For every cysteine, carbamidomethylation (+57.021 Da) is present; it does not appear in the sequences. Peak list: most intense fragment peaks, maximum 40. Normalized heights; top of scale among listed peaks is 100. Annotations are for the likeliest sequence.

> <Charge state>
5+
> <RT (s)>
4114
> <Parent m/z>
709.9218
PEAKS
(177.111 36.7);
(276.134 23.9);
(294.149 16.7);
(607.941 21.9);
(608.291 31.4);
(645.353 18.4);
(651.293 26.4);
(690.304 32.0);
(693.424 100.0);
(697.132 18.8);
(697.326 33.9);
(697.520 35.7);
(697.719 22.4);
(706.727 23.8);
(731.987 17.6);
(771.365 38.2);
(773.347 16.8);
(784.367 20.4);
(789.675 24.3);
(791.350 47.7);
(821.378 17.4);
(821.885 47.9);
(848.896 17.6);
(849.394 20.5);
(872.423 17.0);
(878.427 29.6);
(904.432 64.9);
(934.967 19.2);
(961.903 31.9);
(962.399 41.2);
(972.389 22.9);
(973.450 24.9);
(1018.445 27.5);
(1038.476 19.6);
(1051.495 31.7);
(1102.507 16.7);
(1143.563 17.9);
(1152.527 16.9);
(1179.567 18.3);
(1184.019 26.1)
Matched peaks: b7 (904.432) | b6 (791.350) | y17²⁺ isotope (962.399) | y6 (771.365) | b5 (690.304) | y17²⁺ (961.903) | b8 (1051.495) | y18²⁺ (1018.445) | y21²⁺ (1184.019) | y8 (973.450) | y21³⁺ (789.675) | FQ internal (276.134) | y14²⁺ (784.367) | b9 (1179.567) | y7 (872.423) | b6-H2O (773.347) | y2 (294.149) | y9 (1102.507)
Match: FRCPETLFQPSFIGMESAGIHETTYNSIM[+15.9949]K + a calcium ion in place of two protons (+37.947 Da) (site open) - 40%; or other - 60%
Measured neutral mass: 3544.573 Da

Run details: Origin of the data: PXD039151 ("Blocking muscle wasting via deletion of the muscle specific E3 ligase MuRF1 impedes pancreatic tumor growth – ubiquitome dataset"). Sample source (organism): Mus musculus. Tibialis anterior muscles pooled per group (3-6 mice), proteins extracted and trypsin digested, diGly (K-ε-GG) peptides enriched with the PTMScan Ubiquitin Remnant Motif kit, LC-MS/MS on Orbitrap Fusion Lumos. Recorded for this sample: material: tibialis anterior muscle (pooled); extract: diGly (K-ε-GG) ubiquitin remnant peptide enrichment. Cleaved with trypsin. Run on Orbitrap Fusion Lumos, fragmented with HCD.